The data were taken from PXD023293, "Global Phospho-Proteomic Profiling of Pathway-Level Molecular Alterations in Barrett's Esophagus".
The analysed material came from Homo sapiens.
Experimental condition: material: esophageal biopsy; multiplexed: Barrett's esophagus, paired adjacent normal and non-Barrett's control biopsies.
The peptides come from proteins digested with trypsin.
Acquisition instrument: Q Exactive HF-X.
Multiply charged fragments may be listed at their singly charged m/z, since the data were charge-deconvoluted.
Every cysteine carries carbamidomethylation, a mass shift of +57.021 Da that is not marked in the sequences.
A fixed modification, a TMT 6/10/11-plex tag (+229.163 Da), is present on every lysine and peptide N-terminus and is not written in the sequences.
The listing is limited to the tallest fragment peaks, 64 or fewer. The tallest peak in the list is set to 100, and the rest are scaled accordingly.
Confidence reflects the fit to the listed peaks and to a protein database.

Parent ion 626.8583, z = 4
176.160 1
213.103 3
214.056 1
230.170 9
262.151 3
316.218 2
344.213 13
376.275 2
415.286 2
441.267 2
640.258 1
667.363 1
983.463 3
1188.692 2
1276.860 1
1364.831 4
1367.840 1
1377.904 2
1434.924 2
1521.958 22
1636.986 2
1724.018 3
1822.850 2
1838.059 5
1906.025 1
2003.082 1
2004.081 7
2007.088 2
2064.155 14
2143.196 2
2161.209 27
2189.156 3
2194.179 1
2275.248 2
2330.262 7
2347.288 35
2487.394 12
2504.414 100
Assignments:
- 376.28: y(1) +K
- 1276.86: y(5)
- 1377.90: y(6) +T
- 1434.92: y(7) +G
- 1521.96: y(8) +S
- 1636.99: y(9) +D
- 1724.02: y(10) +S
- 1838.06: y(11) +N
- 2064.16: y(13) +PE
- 2161.21: y(14) +P
- 344.21: b(1) +N
- 441.27: b(2) +P
- 667.36: b(4) +PE
- 983.46: b(7) +NSD
- 2143.20: y(14)-H2O
- 316.22: a(1)
- 2504.41: prec
- 640.26: int(PPENSD)
- 230.17: whole tag
Likeliest peptide: NPPENSDSGTGKKEK (confidence 0.99)
Mods: only the fixed ones
Calculated mass: 2503.4054 Da
Error: -0.5 ppm
Bond coverage: 10 of 14
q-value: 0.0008
Source protein: Eukaryotic translation initiation factor 5 (EIF5, P55010)
Location: 144-158
Protein's organism: Homo sapiens